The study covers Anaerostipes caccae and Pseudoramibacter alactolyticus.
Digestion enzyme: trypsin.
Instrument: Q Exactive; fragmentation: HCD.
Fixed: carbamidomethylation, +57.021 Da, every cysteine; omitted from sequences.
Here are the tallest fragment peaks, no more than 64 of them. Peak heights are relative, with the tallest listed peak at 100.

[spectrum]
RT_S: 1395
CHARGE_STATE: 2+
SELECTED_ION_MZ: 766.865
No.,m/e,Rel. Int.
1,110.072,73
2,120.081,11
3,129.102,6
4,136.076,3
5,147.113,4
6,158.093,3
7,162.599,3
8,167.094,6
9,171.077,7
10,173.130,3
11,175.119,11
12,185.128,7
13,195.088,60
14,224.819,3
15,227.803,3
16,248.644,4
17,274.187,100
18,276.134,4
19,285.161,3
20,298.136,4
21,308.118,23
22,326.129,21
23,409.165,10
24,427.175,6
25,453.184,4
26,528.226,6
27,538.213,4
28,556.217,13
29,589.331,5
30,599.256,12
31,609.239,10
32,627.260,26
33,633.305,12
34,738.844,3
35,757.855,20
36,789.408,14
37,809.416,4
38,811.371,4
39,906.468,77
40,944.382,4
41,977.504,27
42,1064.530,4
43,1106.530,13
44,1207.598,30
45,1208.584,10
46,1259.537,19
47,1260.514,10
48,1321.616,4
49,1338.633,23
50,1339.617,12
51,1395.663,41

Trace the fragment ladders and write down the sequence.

The precursor m/z of 766.865 at charge 2+ translates to a neutral mass of 1531.715 Da.

The y series goes from the C-terminus, and its starting value is water plus a proton (19.018):
y1 175.119: +156.101 = R
y2 274.187: +99.068 = V
y 589.331: +315.144 = an open gap
y 809.416: +220.085 = maybe G + Y; order not shown
y 906.468: +97.052 = P
y 977.504: +71.036 = A
y 1207.598: +230.094 = maybe E + T, or M + V; order not shown
y 1338.633: +131.035 = M
y 1395.663: +57.030 = G
Difference between MH+ and the last y ion: 137.06 = H

Starting from a proton (1.007), the b series reads from the N-terminus:
b2 195.088: +194.081 = maybe G + H; order not shown
b3 326.129: +131.041 = M
b4 427.175: +101.046 = T
b5 556.217: +129.042 = E
b6 627.260: +71.043 = A
b 1259.537: +632.277 = an open gap
From the end of the b ladder to the whole peptide (MH+, less water): 255.18 = maybe R + V; order not shown

Partial sequence: HGMTEAP[220.085][315.144]VR.

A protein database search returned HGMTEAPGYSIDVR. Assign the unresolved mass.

220.085: GY, 220.085 by calculation
315.144: SID, 315.143 by calculation
Calculated mass 1531.709 Da; observed 1531.715 Da.

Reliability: 99%
Fragment annotation: imm(H) at 110.072, imm(Y) at 136.076, y1-NH3+ at 158.093, a2+ at 167.094, y1+ at 175.119, b2+ at 195.088, y2+ at 274.187, a3+ at 298.136, b3-H2O+ at 308.118, b3+ at 326.129, b4-H2O+ at 409.165, b4+ at 427.175, a5+ at 528.226, b5-H2O+ at 538.213, b5+ at 556.217, y5+ at 589.331, b6-H2O+ at 609.239, b6+ at 627.260, prec-H2O++ at 757.855, y7+ at 809.416, y8+ at 906.468, y9+ at 977.504, y11+ at 1207.598, b12+ at 1259.537, y12-NH3+ at 1321.616, y12+ at 1338.633, y13+ at 1395.663